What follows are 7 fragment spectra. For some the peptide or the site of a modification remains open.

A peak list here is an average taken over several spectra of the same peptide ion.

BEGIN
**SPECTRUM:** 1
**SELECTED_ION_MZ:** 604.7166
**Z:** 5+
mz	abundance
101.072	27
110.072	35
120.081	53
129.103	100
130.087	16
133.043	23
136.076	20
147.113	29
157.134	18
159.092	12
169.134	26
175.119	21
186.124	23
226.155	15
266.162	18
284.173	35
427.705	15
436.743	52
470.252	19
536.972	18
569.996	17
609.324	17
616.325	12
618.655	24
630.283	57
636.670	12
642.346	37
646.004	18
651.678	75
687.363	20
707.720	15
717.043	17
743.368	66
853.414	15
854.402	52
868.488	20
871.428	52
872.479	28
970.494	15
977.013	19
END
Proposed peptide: KRMEAAGKPTNKPNLVC(+57.02)GPVQIC(+57.02)WHK
How sure: 99%
Fragment ions:
147.11 → y1
284.17 → y2
470.25 → y3
630.28 → y4
743.37 → y5
871.43 → y6
970.49 → y7
616.33 → b5
687.36 → b6
872.48 → b8
436.74 → b8²⁺
868.49 → b16²⁺
977.01 → b18²⁺
651.68 → b18³⁺
129.10 → y1-H2O
130.09 → y1-NH3
266.16 → y2-H2O
427.71 → y6-NH3²⁺
186.12 → int(GK)
226.16 → int(KP)
101.07 → imm. Q
110.07 → imm. H
133.04 → imm. C(cam)
159.09 → imm. W

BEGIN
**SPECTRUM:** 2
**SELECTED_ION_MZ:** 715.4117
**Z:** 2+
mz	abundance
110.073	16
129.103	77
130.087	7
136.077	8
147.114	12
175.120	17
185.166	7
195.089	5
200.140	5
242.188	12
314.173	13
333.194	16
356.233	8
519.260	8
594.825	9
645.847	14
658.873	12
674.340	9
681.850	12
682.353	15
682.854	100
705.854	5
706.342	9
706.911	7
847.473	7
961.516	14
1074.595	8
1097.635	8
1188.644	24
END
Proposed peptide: LKNLNSLKGEWK
How sure: 99%
Fragment ions:
147.11 → y1
333.19 → y2
519.26 → y4
847.47 → y7
961.52 → y8
1074.60 → y9
1188.64 → y10
594.83 → y10²⁺
658.87 → y11²⁺
242.19 → b2
356.23 → b3
1097.64 → b10
129.10 → y1-H2O
130.09 → y1-NH3

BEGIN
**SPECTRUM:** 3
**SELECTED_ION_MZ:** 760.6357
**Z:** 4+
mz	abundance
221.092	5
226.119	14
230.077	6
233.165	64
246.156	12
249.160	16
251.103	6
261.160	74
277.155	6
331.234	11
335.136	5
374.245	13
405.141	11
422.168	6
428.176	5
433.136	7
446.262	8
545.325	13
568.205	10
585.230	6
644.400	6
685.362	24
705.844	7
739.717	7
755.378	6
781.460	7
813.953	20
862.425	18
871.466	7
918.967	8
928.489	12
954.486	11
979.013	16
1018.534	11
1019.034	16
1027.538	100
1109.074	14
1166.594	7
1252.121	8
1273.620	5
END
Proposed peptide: LFIYGNDYPTNDGTGVRDFIHVVDLAK
How sure: 99%
Fragment ions:
331.23 → y3
446.26 → y4
545.33 → y5
644.40 → y6
781.46 → y7
813.95 → y15²⁺
871.47 → y16²⁺
928.49 → y17²⁺
979.01 → y18²⁺
1027.54 → y19²⁺
685.36 → y19³⁺
1109.07 → y20²⁺
739.72 → y20³⁺
1166.59 → y21²⁺
1252.12 → y23²⁺
261.16 → b2
374.25 → b3
1018.53 → y19-H2O²⁺
1019.03 → y19-NH3²⁺
233.17 → a2
221.09 → int(YG)
230.08 → int(ND)
249.16 → int(IY-CO)
277.16 → int(IY)
335.14 → int(YGN)
428.18 → int(PTND)

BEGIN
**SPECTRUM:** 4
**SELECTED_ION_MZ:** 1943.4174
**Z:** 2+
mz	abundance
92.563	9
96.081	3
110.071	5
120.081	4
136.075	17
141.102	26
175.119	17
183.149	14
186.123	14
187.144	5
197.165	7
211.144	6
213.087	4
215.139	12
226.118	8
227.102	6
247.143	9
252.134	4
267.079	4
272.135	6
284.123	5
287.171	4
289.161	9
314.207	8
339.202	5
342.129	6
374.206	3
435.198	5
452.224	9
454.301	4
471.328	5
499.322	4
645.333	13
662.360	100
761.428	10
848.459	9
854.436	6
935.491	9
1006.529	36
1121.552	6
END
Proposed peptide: KTLVYC(+57.02)SEGSPEGFNPQLFTSGTTYDASSVPLYNR
How sure: 90%
Fragment ions:
175.12 → y1
289.16 → y2
452.22 → y3
662.36 → y5
761.43 → y6
848.46 → y7
935.49 → y8
1006.53 → y9
1121.55 → y10
272.14 → y2-NH3
435.20 → y3-NH3
645.33 → y5-NH3
183.15 → int(PL-CO)
187.14 → int(TL-CO)
211.14 → int(PL)
215.14 → int(TL)
226.12 → int(PQ)
227.10 → int(PE)
284.12 → int(PEG)
314.21 → int(TLV)
339.20 → int(PQL)
374.21 → int(PLY)
120.08 → imm. F
136.08 → imm. Y

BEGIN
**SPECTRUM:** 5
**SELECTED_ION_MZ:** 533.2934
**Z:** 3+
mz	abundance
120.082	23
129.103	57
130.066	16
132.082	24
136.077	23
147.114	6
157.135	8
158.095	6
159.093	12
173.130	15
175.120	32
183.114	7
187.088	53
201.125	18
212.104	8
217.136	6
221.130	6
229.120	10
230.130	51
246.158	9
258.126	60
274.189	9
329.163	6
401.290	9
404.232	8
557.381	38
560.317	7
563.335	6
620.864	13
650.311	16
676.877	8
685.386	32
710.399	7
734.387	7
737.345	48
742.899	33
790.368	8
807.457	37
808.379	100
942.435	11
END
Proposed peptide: LDEGRAGENVGVLLR
How sure: 99%
Fragment ions:
175.12 → y1
401.29 → y3
557.38 → y5
620.86 → y12²⁺
685.39 → y13²⁺
742.90 → y14²⁺
229.12 → b2
942.44 → b9
158.10 → y1-NH3
676.88 → y13-NH3²⁺
734.39 → y14-NH3²⁺
201.13 → a2

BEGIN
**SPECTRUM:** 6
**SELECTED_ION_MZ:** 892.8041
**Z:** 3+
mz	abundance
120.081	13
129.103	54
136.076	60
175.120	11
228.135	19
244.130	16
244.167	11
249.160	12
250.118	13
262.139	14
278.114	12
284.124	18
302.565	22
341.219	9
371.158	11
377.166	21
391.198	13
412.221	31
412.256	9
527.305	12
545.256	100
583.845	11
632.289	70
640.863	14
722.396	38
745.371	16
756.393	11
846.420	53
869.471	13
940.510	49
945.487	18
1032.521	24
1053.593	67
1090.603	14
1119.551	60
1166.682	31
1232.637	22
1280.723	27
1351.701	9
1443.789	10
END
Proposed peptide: KLGVENDIALLN(+0.98)YLSSVTLSPADKD
How sure: 99%
Fragment ions:
262.14 → y2
377.17 → y3
545.26 → y5
632.29 → y6
745.37 → y7
846.42 → y8
945.49 → y9
1032.52 → y10
1119.55 → y11
1232.64 → y12
756.39 → b7
869.47 → b8
940.51 → b9
1053.59 → b10
1166.68 → b11
583.85 → b11²⁺
244.13 → y2-H2O
284.12 → int(PAD)
371.16 → int(SPAD)
412.22 → int(PADK)
136.08 → imm. Y

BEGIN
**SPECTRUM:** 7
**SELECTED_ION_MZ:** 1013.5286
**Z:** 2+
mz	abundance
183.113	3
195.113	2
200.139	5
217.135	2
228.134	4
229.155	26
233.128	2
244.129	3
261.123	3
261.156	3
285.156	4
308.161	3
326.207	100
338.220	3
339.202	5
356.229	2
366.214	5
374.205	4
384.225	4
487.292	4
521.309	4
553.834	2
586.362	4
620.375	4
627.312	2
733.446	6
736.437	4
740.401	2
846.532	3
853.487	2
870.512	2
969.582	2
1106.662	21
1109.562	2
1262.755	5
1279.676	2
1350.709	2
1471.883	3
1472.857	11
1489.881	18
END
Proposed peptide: unknown

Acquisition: The origin of the sample is Escherichia coli. The data were collected using HCD fragmentation.